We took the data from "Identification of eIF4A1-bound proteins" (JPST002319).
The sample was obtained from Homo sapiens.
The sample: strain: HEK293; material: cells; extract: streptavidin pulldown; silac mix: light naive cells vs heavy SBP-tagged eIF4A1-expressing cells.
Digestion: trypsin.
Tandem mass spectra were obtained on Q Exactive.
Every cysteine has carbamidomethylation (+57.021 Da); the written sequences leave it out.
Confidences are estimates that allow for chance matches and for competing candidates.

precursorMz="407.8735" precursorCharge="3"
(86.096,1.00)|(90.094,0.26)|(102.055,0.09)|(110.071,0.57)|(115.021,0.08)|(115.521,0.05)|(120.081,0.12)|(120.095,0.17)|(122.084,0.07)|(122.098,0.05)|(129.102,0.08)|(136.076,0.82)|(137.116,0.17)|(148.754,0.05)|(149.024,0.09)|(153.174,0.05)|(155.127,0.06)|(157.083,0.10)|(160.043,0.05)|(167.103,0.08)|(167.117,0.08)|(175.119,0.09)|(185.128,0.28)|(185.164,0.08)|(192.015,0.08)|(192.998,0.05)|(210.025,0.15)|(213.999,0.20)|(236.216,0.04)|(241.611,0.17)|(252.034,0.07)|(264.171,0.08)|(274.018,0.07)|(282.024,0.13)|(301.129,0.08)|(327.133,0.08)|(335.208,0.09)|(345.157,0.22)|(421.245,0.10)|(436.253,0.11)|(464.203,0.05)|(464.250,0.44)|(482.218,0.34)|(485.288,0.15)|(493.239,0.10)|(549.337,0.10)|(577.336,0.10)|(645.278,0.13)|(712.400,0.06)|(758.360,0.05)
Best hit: R[Label:13C(6)15N(4)]PAEIYHCR[Label:13C(6)15N(4)]
ID confidence: very strong
Theoretical neutral mass: 1220.5987 Da
Bonds covered: 7 of 8
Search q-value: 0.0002
Species: Homo sapiens
Order taken from the database: R1-P2
Fragment assignments: 86.096 is imm(L/I), 136.076 is imm(Y), 110.071 is imm(H), 464.250 is b4, 482.218 is y3, 185.128 is y1, 345.157 is y2, 241.611 is y3++, 645.278 is y4, 436.253 is a4, 549.337 is a5, 577.336 is b5, 102.055 is imm(E), 335.208 is b3, 167.117 is y1-H2O, 264.171 is b2, 301.129 is int(YH), 758.360 is y5